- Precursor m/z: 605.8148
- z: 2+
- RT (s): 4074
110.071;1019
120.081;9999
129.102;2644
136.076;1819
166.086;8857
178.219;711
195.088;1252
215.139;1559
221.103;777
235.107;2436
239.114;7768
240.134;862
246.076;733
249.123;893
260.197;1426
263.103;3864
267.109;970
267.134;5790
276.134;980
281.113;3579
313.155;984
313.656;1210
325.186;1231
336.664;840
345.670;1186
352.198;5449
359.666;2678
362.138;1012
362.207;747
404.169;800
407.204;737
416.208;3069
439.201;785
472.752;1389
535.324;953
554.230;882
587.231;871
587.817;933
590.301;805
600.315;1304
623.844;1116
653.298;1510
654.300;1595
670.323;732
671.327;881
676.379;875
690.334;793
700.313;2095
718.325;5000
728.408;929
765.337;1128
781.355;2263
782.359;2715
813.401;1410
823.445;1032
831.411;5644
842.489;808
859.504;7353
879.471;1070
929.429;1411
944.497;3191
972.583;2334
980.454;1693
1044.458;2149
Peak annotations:
166.086 → y1 +F
267.134 → y2 +T
267.109 → b2 +EH
404.169 → b3 +H
718.325 → b6 +SNI
359.666 → b6(2+)
831.411 → b7 +L
416.208 → b7(2+)
944.497 → b8 +L
472.752 → b8(2+)
249.123 → y2-H2O
362.207 → y3-H2O
587.231 → b5-H2O
700.313 → b6-H2O
813.401 → b7-H2O
407.204 → b7-H2O(2+)
239.114 → a2
690.334 → a6
215.139 → internal LT
110.071 → immonium H
120.081 → immonium F
Peptide matches:
* EHHSNILLTF 99%
Elemental formula: C55H83N15O16
Bond coverage: 6 of 9
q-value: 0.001
From protein: Nesprin-2 (SYNE2, Q8WXH0)
Location: 438-447
Organism: Homo sapiens
Probable co-eluting peptide: KYM(ox)DVQFDF/2 at m/z 604.77, with y2 281.113, b3 439.201, b4 554.230, b5 653.298, b6 781.355

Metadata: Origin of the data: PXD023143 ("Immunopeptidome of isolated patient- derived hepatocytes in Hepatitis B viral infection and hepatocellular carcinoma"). Source organism: Homo sapiens. Recorded for this sample: extract: HLA-I bound peptides (immunoprecipitation). The experiment did not involve protease digestion of the sample. Spectra were acquired by HCD fragmentation; the instrument was Orbitrap Fusion Lumos.